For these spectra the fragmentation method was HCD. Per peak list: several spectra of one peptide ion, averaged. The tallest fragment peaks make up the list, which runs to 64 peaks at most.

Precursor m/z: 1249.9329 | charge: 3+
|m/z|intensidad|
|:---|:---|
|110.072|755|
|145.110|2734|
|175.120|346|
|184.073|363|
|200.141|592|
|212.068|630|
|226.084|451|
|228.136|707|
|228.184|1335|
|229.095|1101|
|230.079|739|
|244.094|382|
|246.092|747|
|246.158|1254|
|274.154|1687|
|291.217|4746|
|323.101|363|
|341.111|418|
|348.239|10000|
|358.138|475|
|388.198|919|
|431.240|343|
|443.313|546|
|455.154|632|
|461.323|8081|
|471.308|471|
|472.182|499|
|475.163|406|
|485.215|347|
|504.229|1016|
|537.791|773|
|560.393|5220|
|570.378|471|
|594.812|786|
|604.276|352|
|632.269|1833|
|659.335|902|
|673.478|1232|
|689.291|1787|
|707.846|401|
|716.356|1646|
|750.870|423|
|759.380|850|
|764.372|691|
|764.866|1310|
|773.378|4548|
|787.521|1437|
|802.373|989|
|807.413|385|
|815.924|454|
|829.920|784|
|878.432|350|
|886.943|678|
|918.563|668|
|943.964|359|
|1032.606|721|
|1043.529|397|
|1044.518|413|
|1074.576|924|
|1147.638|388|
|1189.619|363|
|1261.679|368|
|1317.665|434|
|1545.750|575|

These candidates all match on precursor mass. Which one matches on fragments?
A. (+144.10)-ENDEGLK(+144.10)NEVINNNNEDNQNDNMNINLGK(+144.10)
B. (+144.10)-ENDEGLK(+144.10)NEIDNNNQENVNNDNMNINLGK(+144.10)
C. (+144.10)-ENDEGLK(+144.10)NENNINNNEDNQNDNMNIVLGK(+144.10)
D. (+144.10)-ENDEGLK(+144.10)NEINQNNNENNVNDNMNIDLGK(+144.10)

Select C ((+144.10)-ENDEGLK(+144.10)NENNINNNEDNQNDNMNIVLGK(+144.10)). The counts of b and y ions that match are 13 for A, 15 for B, 26 for C and 13 for D.

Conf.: very strong
Fragment matches:
145.110,tag ion
200.141,int(NI-CO)
226.084,int(NE-H2O)
228.136,int(NI)
229.095,int(NN)
230.079,int(ND)
244.094,int(NE)
246.092,int(NM)
246.158,a1
274.154,b1
291.217,y1
348.239,y2
358.138,int(NEN)
388.198,b2
443.313,y3-H2O
461.323,y3
472.182,int(NENN)
475.163,int(NDNM)
485.215,b3-H2O
537.791,b7 2+
560.393,y4
594.812,b8 2+
604.276,a4
632.269,b4
659.335,b9 2+
673.478,y5
689.291,b5
707.846,b10-NH3 2+
716.356,b10 2+
764.372,b11-H2O 2+
764.866,b11-NH3 2+
773.378,b11 2+
787.521,y6
802.373,b6
829.920,b12 2+
878.432,b13-NH3 2+
886.943,b13 2+
918.563,y7
943.964,b14 2+
1032.606,y8
1074.576,b7
1147.638,y9
1261.679,y10
1317.665,b9
1545.750,b11